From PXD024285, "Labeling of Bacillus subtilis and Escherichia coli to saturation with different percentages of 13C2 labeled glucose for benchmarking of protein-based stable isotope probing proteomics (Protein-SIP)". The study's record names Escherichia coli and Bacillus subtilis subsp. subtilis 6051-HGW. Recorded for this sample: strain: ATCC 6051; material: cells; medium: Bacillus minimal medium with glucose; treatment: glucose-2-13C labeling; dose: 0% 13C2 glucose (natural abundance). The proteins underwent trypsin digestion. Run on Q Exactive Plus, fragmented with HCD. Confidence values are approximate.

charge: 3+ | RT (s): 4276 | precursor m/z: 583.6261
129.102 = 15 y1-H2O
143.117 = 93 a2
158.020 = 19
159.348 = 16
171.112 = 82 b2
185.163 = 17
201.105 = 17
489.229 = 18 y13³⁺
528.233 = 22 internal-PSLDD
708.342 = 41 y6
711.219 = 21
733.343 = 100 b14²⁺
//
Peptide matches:
1. AVLPSLDDMVSAEHHK (60%)
Neutral mass: 1747.856 Da